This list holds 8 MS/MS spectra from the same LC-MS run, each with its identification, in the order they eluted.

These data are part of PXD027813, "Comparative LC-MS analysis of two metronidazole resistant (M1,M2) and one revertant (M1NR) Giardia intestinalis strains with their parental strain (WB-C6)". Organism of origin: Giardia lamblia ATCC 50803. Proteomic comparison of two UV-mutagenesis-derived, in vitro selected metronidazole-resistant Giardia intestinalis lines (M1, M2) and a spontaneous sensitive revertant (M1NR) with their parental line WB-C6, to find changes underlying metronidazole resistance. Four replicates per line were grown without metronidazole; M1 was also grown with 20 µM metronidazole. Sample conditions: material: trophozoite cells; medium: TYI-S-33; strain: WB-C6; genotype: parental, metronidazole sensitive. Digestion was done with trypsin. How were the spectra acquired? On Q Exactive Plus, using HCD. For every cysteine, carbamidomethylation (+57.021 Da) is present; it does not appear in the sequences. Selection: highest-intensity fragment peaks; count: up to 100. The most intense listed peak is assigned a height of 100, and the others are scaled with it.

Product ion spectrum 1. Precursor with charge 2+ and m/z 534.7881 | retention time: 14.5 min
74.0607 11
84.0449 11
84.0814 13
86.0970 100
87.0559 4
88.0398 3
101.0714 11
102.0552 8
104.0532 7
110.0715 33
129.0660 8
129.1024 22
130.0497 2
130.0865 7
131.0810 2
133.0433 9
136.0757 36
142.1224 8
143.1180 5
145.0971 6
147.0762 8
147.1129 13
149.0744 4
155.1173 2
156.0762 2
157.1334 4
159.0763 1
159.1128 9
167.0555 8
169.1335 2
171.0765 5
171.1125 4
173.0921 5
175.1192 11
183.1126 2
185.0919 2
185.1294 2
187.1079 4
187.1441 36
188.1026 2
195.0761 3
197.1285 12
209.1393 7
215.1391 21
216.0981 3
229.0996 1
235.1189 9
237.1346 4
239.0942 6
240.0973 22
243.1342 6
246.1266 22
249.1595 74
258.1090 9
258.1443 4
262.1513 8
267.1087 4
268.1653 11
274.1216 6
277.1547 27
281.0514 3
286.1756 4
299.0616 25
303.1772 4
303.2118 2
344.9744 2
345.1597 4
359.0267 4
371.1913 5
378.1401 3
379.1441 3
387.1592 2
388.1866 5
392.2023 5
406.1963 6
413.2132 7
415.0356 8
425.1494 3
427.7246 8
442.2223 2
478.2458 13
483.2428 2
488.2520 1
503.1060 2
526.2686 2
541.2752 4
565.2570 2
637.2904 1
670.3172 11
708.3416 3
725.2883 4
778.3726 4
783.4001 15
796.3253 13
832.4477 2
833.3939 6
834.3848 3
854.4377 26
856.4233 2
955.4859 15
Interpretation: ITALEQHEK
How sure: 99%
Mass error: +0.5 ppm
Matched intensity: 46%
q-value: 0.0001
Organism: Giardia intestinalis
Stretches of unproven order: H7-E8
Labelled peaks: 74.0607 = Imm-T, 84.0449 = Imm-E-H2O, 84.0814 = Imm-K-NH3, 86.0970 = Imm-L/I, 101.0714 = Imm-Q, 102.0552 = Imm-E, 110.0715 = Imm-H, 129.1024 = y1-H2O, 130.0865 = y1-NH3, 147.1129 = y1, 187.1441 = a2, 197.1285 = b2-H2O, 215.1391 = b2, 258.1443 = y2-H2O, 268.1653 = b3-H2O, 286.1756 = b3, 371.1913 = internal LEQ, 392.2023 = y6^2, 413.2132 = y3, 427.7246 = y7^2, 478.2458 = y8^2, 541.2752 = y4, 670.3172 = y5, 783.4001 = y6, 854.4377 = y7, 955.4859 = y8

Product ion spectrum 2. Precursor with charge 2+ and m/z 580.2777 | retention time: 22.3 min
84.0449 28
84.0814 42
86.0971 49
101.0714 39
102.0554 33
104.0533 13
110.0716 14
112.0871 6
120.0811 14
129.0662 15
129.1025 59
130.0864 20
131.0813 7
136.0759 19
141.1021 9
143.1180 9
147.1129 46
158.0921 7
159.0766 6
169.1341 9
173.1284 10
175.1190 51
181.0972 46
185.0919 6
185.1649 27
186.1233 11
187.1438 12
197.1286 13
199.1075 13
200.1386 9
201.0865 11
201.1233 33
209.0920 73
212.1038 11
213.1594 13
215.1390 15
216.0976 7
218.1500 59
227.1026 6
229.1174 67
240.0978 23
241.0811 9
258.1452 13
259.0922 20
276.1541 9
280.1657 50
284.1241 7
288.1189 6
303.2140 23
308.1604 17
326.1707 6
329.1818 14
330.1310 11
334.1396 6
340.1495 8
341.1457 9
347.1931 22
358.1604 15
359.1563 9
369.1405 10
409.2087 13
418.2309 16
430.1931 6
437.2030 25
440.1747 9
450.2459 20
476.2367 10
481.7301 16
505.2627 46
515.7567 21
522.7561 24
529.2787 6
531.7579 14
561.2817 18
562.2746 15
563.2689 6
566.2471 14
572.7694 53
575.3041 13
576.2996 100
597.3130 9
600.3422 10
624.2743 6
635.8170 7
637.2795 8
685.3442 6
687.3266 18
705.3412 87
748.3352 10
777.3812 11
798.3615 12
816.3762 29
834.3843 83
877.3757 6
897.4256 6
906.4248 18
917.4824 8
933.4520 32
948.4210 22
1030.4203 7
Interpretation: EPVEEASAEAK
How sure: 99%
Mass error: +0.3 ppm
Matched intensity: 49%
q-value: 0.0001
Organism: Giardia intestinalis
Stretches of unproven order: none
Labelled peaks: 84.0449 = Imm-E-H2O, 84.0814 = Imm-K-NH3, 102.0554 = a1, 129.1025 = y1-H2O, 130.0864 = y1-NH3, 147.1129 = y1, 199.1075 = a2, 200.1386 = y2-H2O, 201.1233 = y2-NH3, 209.0920 = b2-H2O, 218.1500 = y2, 227.1026 = b2, 288.1189 = internal EAS, 308.1604 = b3-H2O, 326.1707 = b3, 329.1818 = y3-H2O, 330.1310 = internal EEA, 340.1495 = internal VEE-H2O, 347.1931 = y3, 358.1604 = internal VEE, 359.1563 = internal EASA, 418.2309 = y4, 437.2030 = b4-H2O, 505.2627 = y5, 515.7567 = y10^2, 566.2471 = b5-H2O, 576.2996 = y6, 637.2795 = b6-H2O, 687.3266 = y7-H2O, 705.3412 = y7, 816.3762 = y8-H2O, 834.3843 = y8, 933.4520 = y9

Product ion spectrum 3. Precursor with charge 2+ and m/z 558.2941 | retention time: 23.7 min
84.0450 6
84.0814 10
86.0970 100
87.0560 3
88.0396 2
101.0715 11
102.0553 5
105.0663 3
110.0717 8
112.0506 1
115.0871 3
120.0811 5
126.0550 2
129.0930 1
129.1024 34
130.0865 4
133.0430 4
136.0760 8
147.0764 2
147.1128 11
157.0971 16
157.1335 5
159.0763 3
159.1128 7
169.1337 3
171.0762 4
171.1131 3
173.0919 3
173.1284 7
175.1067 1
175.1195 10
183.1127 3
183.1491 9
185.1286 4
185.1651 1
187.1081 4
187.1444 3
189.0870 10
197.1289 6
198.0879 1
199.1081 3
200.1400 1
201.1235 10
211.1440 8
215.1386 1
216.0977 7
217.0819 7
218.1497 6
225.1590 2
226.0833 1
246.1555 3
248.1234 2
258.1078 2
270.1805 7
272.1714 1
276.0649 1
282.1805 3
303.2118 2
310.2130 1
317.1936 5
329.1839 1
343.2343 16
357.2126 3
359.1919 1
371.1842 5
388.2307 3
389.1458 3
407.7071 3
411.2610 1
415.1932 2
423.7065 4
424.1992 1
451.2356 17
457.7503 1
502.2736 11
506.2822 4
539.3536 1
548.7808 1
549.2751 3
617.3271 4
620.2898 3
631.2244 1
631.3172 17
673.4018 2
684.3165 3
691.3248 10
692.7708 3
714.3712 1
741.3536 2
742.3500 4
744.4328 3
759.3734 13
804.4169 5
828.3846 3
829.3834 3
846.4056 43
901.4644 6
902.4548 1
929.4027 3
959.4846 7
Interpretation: GVISQENAAAR
How sure: 99%
Mass error: +0.5 ppm
Matched intensity: 55%
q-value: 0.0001
Organism: Giardia intestinalis
Stretches of unproven order: G1-V2
Labelled peaks: 84.0450 = Imm-E-H2O, 86.0970 = Imm-L/I, 87.0560 = Imm-N, 101.0715 = Imm-Q, 102.0553 = Imm-E, 129.1024 = a2, 157.0971 = b2, 173.1284 = internal IS-CO, 175.1195 = y1, 183.1127 = internal IS-H2O, 198.0879 = internal SQ-H2O, 201.1235 = internal IS, 216.0977 = internal SQ, 246.1555 = y2, 258.1078 = internal QE, 270.1805 = b3, 317.1936 = y3, 329.1839 = internal ISQ, 357.2126 = b4, 371.1842 = y7-H2O^2, 388.2307 = y4, 415.1932 = y8-NH3^2, 423.7065 = y8^2, 502.2736 = y5, 631.3172 = y6, 742.3500 = y7-NH3, 759.3734 = y7, 829.3834 = y8-NH3, 846.4056 = y8, 959.4846 = y9

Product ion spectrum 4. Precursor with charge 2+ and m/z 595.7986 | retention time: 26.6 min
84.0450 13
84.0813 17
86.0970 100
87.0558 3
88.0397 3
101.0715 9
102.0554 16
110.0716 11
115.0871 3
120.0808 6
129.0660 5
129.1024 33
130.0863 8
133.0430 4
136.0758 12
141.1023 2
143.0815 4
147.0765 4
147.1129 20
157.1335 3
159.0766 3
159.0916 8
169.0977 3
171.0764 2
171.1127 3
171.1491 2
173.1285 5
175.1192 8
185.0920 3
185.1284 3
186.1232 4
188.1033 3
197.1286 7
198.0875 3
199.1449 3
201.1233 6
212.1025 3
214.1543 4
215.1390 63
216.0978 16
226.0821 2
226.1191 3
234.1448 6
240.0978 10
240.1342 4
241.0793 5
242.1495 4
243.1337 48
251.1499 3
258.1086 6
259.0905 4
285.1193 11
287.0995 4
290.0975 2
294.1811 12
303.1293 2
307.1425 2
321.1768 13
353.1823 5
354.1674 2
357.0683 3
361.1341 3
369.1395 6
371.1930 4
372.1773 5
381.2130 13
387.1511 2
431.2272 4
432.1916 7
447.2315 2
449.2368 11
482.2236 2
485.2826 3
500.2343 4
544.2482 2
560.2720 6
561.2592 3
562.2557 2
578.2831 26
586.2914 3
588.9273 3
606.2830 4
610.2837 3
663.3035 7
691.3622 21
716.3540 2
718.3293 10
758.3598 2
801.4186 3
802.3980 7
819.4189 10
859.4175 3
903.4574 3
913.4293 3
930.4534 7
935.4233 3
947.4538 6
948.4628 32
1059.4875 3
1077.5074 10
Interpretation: LEEQLEQSSK
How sure: 99%
Mass error: +0.0 ppm
Matched intensity: 69%
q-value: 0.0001
Organism: Giardia intestinalis
Stretches of unproven order: none
Labelled peaks: 84.0450 = Imm-E-H2O, 84.0813 = Imm-K-NH3, 86.0970 = Imm-L/I, 101.0715 = Imm-Q, 102.0554 = Imm-E, 129.1024 = y1-H2O, 130.0863 = y1-NH3, 147.1129 = y1, 188.1033 = internal QS-CO, 198.0875 = internal QS-H2O, 214.1543 = internal QL-CO, 215.1390 = a2, 216.0978 = internal QS, 234.1448 = y2, 240.0978 = internal EQ-H2O, 242.1495 = internal QL, 243.1337 = b2, 258.1086 = internal EQ, 259.0905 = internal EE, 285.1193 = internal QSS-H2O, 303.1293 = internal QSS, 321.1768 = y3, 353.1823 = internal EQL-H2O, 354.1674 = b3-H2O, 369.1395 = internal EEQ-H2O, 371.1930 = internal EQL, 372.1773 = b3, 387.1511 = internal EEQ, 431.2272 = y4-H2O, 449.2368 = y4, 482.2236 = b4-H2O, 500.2343 = b4, 560.2720 = y5-H2O, 578.2831 = y5, 691.3622 = y6, 802.3980 = y7-NH3, 819.4189 = y7, 930.4534 = y8-H2O, 948.4628 = y8, 1059.4875 = y9-H2O, 1077.5074 = y9
Probably mixed in: IEGNITDTNGR/2 at m/z 595.29, with 175.1192 = y1, 447.2315 = y4, 562.2557 = y5, 663.3035 = y6, 947.4538 = y9

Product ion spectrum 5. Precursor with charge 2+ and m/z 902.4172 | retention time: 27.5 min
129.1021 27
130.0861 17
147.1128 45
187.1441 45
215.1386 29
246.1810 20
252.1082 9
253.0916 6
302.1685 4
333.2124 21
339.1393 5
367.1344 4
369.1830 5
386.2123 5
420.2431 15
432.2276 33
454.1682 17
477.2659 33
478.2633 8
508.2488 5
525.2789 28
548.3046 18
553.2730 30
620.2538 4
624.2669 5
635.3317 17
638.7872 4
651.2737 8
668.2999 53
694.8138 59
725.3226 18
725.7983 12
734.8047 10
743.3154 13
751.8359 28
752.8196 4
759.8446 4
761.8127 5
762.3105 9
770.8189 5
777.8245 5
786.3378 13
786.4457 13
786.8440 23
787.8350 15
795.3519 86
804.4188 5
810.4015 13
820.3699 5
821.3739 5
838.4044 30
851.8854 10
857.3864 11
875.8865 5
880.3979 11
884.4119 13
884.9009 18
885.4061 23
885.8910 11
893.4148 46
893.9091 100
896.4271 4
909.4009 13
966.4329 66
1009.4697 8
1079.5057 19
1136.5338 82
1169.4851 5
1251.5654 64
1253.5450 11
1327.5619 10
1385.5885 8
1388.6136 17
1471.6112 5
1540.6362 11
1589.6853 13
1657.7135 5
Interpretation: TLSNHDGLGNCSAGSSVK
How sure: 99%
Mass error: -1.0 ppm
Matched intensity: 82%
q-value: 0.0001
Organism: Giardia intestinalis
Stretches of unproven order: none
Labelled peaks: 129.1021 = y1-H2O, 130.0861 = y1-NH3, 147.1128 = y1, 187.1441 = a2, 215.1386 = b2, 246.1810 = y2, 252.1082 = internal NH, 253.0916 = internal HD, 302.1685 = b3, 333.2124 = y3, 339.1393 = internal SNH, 367.1344 = internal NHD, 420.2431 = y4, 454.1682 = internal SNHD, 477.2659 = y5, 525.2789 = a5, 548.3046 = y6, 553.2730 = b5, 620.2538 = b12-NH3^2, 635.3317 = y7, 651.2737 = b6-NH3, 668.2999 = b6, 694.8138 = y14^2, 725.3226 = b7, 743.3154 = y15-NH3^2, 751.8359 = y15^2, 770.8189 = b16-H2O^2, 786.3378 = y16-H2O^2, 786.8440 = y16-NH3^2, 795.3519 = y8, 820.3699 = b17-H2O^2, 821.3739 = b8-NH3, 838.4044 = b8, 851.8854 = y17^2, 893.4148 = precursor-H2O^2, 893.9091 = precursor-NH3^2, 909.4009 = y9, 966.4329 = y10, 1009.4697 = b10, 1079.5057 = y11, 1136.5338 = y12, 1169.4851 = b11, 1251.5654 = y13, 1327.5619 = b13, 1388.6136 = y14, 1471.6112 = b15, 1540.6362 = b16-H2O, 1589.6853 = y16, 1657.7135 = b17

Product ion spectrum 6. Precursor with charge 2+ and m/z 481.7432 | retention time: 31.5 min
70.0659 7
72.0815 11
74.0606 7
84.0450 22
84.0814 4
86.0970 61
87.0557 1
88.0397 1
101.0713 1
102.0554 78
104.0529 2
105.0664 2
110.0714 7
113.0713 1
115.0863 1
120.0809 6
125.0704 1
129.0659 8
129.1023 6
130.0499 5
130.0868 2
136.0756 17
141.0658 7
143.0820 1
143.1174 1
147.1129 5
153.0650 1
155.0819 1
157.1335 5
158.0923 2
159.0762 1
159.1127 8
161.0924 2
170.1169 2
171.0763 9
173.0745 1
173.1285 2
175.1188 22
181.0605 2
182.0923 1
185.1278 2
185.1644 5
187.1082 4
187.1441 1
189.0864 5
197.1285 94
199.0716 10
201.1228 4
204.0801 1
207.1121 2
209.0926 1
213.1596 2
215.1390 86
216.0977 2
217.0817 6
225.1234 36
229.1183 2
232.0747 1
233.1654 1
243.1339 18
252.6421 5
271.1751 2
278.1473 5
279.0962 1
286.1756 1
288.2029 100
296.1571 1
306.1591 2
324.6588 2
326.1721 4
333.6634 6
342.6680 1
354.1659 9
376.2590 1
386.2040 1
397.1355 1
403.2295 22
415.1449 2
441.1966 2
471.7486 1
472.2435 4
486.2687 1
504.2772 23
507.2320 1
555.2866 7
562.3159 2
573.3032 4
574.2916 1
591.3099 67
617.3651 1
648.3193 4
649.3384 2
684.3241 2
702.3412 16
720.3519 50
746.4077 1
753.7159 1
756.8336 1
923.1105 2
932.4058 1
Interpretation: ELESTDLR
How sure: 99%
Mass error: +0.2 ppm
Matched intensity: 69%
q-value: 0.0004
Organism: Giardia intestinalis
Stretches of unproven order: E1-L2
Labelled peaks: 74.0606 = Imm-T, 84.0450 = Imm-E-H2O, 86.0970 = Imm-L/I, 88.0397 = Imm-D, 102.0554 = a1, 158.0923 = y1-NH3, 161.0924 = internal ST-CO, 171.0763 = internal ST-H2O, 175.1188 = y1, 189.0864 = internal ST, 199.0716 = internal ES-H2O, 201.1228 = internal DL-CO, 215.1390 = a2, 217.0817 = internal ES, 225.1234 = b2-H2O, 229.1183 = internal DL, 243.1339 = b2, 252.6421 = y4^2, 271.1751 = y2-NH3, 288.2029 = y2, 296.1571 = y5^2, 354.1659 = b3-H2O, 386.2040 = y3-NH3, 403.2295 = y3, 441.1966 = b4-H2O, 486.2687 = y4-H2O, 504.2772 = y4, 573.3032 = y5-H2O, 591.3099 = y5, 702.3412 = y6-H2O, 720.3519 = y6

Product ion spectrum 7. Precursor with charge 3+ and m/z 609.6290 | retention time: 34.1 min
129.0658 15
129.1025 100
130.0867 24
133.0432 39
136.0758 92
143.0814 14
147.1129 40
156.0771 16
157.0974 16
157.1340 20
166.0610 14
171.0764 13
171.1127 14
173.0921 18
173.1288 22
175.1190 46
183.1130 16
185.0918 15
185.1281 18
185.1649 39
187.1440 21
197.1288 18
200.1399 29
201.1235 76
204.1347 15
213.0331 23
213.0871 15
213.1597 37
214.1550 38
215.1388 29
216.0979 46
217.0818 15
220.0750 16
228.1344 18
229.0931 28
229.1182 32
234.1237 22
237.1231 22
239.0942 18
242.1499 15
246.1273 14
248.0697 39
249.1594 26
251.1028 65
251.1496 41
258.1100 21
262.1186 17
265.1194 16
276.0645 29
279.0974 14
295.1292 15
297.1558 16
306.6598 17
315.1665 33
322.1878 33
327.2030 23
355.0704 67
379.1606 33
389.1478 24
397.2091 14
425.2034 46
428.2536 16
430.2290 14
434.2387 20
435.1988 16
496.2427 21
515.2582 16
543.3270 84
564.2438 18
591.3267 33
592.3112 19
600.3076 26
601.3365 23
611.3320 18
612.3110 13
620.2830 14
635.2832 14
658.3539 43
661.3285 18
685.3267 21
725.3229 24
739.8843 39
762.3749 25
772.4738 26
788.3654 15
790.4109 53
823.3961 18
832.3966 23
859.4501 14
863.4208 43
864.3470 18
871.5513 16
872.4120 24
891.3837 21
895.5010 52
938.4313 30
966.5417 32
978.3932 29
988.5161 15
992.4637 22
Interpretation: SCTYNNSEVTKPGTLR
How sure: 99%
Mass error: +1.3 ppm
Matched intensity: 20%
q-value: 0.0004
Organism: Giardia intestinalis
Stretches of unproven order: S1-C2, N6-E8, T10-K11, P12-L15
Labelled peaks: 133.0432 = Imm-C(cam), 136.0758 = Imm-Y, 175.1190 = y1, 220.0750 = a2, 248.0697 = b2, 327.2030 = y6-H2O^2, 428.2536 = y4-H2O, 543.3270 = y5, 601.3365 = y11^2, 658.3539 = y12^2, 739.8843 = y13^2, 772.4738 = y7, 790.4109 = y14^2, 871.5513 = y8

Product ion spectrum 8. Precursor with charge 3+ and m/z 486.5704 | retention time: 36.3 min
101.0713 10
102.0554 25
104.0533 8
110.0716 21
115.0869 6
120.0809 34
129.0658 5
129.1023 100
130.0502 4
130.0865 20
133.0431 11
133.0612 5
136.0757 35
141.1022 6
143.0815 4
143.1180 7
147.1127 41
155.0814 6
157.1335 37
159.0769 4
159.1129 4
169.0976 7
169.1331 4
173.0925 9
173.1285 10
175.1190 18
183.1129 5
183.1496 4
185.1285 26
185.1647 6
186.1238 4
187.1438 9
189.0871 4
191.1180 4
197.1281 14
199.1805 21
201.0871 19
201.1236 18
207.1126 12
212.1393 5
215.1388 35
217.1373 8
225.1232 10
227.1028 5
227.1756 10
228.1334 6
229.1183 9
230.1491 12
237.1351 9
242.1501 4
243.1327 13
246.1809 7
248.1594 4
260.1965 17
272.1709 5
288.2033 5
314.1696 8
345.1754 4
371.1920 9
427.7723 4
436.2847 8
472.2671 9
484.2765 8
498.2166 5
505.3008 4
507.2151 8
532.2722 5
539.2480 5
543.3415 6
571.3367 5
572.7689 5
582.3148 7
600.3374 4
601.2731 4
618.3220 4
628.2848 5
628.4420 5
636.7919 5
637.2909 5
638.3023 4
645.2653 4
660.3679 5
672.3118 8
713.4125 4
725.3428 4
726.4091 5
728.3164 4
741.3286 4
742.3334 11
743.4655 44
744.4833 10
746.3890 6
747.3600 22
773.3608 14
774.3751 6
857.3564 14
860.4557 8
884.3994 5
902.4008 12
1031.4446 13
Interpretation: LAELEETCEHVK
How sure: 99%
Mass error: +1.8 ppm
Matched intensity: 33%
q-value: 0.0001
Organism: Giardia intestinalis
Stretches of unproven order: L1-A2, C8-H10
Labelled peaks: 102.0554 = Imm-E, 110.0716 = Imm-H, 129.1023 = y1-H2O, 130.0865 = y1-NH3, 133.0431 = Imm-C(cam), 147.1127 = y1, 157.1335 = a2, 185.1285 = b2, 246.1809 = y2, 314.1696 = b3, 572.7689 = y9^2, 628.2848 = y10-H2O^2, 637.2909 = y10^2, 672.3118 = y5, 773.3608 = y6, 884.3994 = y7-H2O, 902.4008 = y7, 1031.4446 = y8